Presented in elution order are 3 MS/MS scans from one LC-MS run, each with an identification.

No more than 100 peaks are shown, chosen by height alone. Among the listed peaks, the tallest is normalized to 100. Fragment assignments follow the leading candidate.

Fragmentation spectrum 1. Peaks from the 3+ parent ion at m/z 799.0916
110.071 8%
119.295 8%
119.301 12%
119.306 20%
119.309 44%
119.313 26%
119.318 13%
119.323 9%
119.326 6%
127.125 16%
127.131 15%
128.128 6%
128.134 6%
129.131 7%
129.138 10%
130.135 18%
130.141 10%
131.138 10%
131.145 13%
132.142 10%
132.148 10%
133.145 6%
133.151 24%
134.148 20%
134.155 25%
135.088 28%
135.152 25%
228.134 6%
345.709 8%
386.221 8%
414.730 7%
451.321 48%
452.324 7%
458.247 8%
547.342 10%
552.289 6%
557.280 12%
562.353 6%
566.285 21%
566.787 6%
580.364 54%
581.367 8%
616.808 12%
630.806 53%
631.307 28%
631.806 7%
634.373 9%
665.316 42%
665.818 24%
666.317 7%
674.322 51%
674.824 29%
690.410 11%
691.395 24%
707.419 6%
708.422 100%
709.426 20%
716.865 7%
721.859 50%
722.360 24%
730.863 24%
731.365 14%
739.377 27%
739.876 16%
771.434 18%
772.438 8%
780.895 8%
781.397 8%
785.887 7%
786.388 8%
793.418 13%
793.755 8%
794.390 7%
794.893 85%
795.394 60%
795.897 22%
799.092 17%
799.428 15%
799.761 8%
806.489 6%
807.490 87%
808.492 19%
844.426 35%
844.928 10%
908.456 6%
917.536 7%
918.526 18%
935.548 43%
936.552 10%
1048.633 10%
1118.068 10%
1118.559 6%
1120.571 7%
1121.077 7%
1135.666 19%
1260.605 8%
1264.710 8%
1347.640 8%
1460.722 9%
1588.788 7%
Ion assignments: y1 +K(tmtpro) at 451.32, y2 +E at 580.36, y3 +Q at 708.42, y4 +V at 807.49, y5 +Q at 935.55, y6 +L at 1048.63, y7 +S at 1135.67, y8 +E at 1264.71, b2 +(tmtpro)-LE at 547.34, b3 +S at 634.37, b4 +H at 771.43, b4^2+ at 386.22, b5^2+ +G at 414.73, b6^2+ +S at 458.25, b8^2+ +SE at 566.29, b9 +E at 1260.61, b9^2+ at 630.81, b10 +S at 1347.64, b10^2+ at 674.32, b11 +L at 1460.72, b11^2+ at 730.86, b12 +Q at 1588.79, b12^2+ at 794.89, b13^2+ +V at 844.43, b14^2+ +Q at 908.46, y2-H2O at 562.35, y3-H2O at 690.41, y3-NH3 at 691.40, y3-H2O^2+ at 345.71, y5-H2O at 917.54, y5-NH3 at 918.53, b8-H2O^2+ at 557.28, b10-H2O^2+ at 665.32, b11-H2O^2+ at 721.86, b12-H2O^2+ at 785.89, precursor-NH3^3+ at 793.42, precursor^3+ at 799.09, int(QV) at 228.13, imm(H) at 110.07, reporter ion at 127.13, reporter ion at 127.13, reporter ion at 128.13, reporter ion at 128.13, reporter ion at 129.13, reporter ion at 129.14, reporter ion at 130.14, reporter ion at 130.14, reporter ion at 131.14, reporter ion at 131.15, reporter ion at 132.14, reporter ion at 132.15, reporter ion at 133.15, reporter ion at 133.15, reporter ion at 134.15, reporter ion at 134.16, reporter ion at 135.15, y1 isotope at 452.32, b8^2+ isotope at 566.79, y2 isotope at 581.37, b9^2+ isotope at 631.31, b9^2+ 2nd isotope at 631.81, b10-H2O^2+ isotope at 665.82, b10-H2O^2+ 2nd isotope at 666.32, b10^2+ isotope at 674.82, y3 isotope at 709.43, b11-H2O^2+ isotope at 722.36, b11^2+ isotope at 731.37, b4 isotope at 772.44, b12-H2O^2+ isotope at 786.39, precursor-NH3^3+ isotope at 793.76, b12^2+ isotope at 795.39, b12^2+ 2nd isotope at 795.90, precursor^3+ isotope at 799.43, precursor^3+ 2nd isotope at 799.76, y4 isotope at 808.49, b13^2+ isotope at 844.93, y5 isotope at 936.55
Proposed peptides:
- (tmtpro)-LESHGSSEESLQVQEK(tmtpro) - 99%
Order not fixed by the main ion series: L1-E2, S7-E8

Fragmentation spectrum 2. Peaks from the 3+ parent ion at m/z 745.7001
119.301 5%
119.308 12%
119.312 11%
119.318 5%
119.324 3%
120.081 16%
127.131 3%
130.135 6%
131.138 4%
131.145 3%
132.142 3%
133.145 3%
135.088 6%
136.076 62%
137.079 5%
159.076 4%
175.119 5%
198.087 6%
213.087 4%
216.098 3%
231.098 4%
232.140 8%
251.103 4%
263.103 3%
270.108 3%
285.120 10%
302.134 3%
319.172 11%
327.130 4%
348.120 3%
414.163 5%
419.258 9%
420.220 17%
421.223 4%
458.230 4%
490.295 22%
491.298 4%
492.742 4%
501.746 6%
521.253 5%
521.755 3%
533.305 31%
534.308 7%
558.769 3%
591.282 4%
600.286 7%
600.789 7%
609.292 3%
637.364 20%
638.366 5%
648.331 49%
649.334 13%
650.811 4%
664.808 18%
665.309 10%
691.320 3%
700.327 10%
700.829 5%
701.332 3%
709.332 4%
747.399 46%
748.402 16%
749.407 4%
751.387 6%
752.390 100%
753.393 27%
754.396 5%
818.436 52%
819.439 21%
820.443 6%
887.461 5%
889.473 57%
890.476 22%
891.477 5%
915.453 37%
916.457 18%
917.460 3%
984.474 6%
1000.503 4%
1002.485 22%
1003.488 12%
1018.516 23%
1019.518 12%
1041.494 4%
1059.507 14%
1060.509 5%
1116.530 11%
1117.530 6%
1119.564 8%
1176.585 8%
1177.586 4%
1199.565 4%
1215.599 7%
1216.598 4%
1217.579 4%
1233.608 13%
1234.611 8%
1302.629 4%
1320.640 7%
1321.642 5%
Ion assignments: y1 +R at 175.12, y2 +G at 232.14, y3 +S at 319.17, y4 +T at 420.22, y5 +L at 533.31, y6 +D at 648.33, y7 +V at 747.40, y8 +A at 818.44, y9 +A at 889.47, y10 +E at 1018.52, y11 +T at 1119.56, y12 +G at 1176.59, y13 +G at 1233.61, y14 +S at 1320.64, b1 +(tmtpro)-N at 419.26, b2 +A at 490.30, b3 +F at 637.36, b4 +D at 752.39, b5 +Y at 915.45, b6 +S at 1002.49, b7 +G at 1059.51, b8 +G at 1116.53, b9 +T at 1217.58, y10-H2O at 1000.50, y13-H2O at 1215.60, y14-H2O at 1302.63, b6-H2O at 984.47, b7-H2O at 1041.49, b9-H2O at 1199.57, a5 at 887.46, int(GT) at 159.08, int(GGT-H2O) at 198.09, int(TE-H2O) at 213.09, int(GGT) at 216.10, int(TE) at 231.10, int(YS) at 251.10, int(FD) at 263.10, int(TEA) at 302.13, imm(F) at 120.08, imm(Y) at 136.08, reporter ion at 127.13, reporter ion at 130.14, reporter ion at 131.14, reporter ion at 131.15, reporter ion at 132.14, reporter ion at 133.15, imm(Y) isotope at 137.08, y4 isotope at 421.22, b2 isotope at 491.30, y5 isotope at 534.31, b3 isotope at 638.37, y6 isotope at 649.33, y7 isotope at 748.40, y7 2nd isotope at 749.41, b4 isotope at 753.39, b4 2nd isotope at 754.40, y8 isotope at 819.44, y8 2nd isotope at 820.44, y9 isotope at 890.48, y9 2nd isotope at 891.48, b5 isotope at 916.46, b5 2nd isotope at 917.46, b6 isotope at 1003.49, y10 isotope at 1019.52, b7 isotope at 1060.51, b8 isotope at 1117.53, y12 isotope at 1177.59, y13-H2O isotope at 1216.60, y13 isotope at 1234.61, y14 isotope at 1321.64
Proposed peptides:
- (tmtpro)-NAFDYSGGTEAAVDLTSGR - 99%
Order not fixed by the main ion series: none

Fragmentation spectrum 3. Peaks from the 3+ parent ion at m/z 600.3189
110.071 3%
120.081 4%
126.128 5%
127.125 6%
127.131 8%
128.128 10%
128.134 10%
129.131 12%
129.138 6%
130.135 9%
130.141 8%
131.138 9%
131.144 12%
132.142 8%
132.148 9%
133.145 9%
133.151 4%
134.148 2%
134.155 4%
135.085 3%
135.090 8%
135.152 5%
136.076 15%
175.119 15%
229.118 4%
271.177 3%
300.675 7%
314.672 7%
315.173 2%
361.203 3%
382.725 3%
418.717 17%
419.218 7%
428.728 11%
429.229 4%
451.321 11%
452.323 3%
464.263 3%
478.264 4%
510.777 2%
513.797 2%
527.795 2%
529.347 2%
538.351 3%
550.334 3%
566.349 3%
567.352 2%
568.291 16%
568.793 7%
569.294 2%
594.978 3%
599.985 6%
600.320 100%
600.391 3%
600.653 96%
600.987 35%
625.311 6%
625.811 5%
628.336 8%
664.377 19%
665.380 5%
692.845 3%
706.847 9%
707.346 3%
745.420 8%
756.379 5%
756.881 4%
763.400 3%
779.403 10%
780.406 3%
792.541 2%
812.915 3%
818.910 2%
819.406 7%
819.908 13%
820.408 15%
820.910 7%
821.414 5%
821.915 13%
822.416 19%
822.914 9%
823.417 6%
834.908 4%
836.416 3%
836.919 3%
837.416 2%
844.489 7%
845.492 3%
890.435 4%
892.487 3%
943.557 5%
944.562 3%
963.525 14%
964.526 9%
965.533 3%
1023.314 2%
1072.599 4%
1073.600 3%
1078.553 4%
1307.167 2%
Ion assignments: y1 +R at 175.12, y4 +YVI at 550.33, y5 +N at 664.38, y6 +D at 779.40, y7 +L at 892.49, y8 +A at 963.53, y9 +D at 1078.55, b3^2+ +(tmtpro)-RME at 361.20, b4^2+ +D at 418.72, b6^2+ +AL at 510.78, b7^2+ +D at 568.29, b8^2+ +N at 625.31, b9^2+ +Y at 706.85, b10^2+ +V at 756.38, b11^2+ +I at 812.92, y2-NH3 at 271.18, b4-NH3 at 819.41, b5-NH3 at 890.44, precursor^3+ at 600.32, int(LD) at 229.12, imm(Y) at 136.08, reporter ion at 126.13, reporter ion at 127.13, reporter ion at 127.13, reporter ion at 128.13, reporter ion at 128.13, reporter ion at 129.13, reporter ion at 129.14, reporter ion at 130.14, reporter ion at 130.14, reporter ion at 131.14, reporter ion at 131.14, reporter ion at 132.14, reporter ion at 132.15, reporter ion at 133.15, reporter ion at 133.15, reporter ion at 134.15, reporter ion at 134.16, reporter ion at 135.15, b4^2+ isotope at 419.22, b7^2+ isotope at 568.79, b7^2+ 2nd isotope at 569.29, precursor^3+ isotope at 600.65, precursor^3+ 2nd isotope at 600.99, b8^2+ isotope at 625.81, y5 isotope at 665.38, b9^2+ isotope at 707.35, b10^2+ isotope at 756.88, y6 isotope at 780.41, y8 isotope at 964.53, y8 2nd isotope at 965.53
Proposed peptides:
- (tmtpro)-RMEDALDNYVIR - 99%
Order not fixed by the main ion series: R1-E3

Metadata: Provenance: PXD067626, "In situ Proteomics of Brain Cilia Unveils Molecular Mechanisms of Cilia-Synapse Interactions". Organism(s): Mus musculus. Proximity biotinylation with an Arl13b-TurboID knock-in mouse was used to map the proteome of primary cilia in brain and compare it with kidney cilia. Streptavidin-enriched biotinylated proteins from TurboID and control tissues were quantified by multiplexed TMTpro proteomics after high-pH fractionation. Recorded for this sample: extract: streptavidin-enriched biotinylated proteins. The peptides come from proteins digested with trypsin. The fragments were produced by HCD.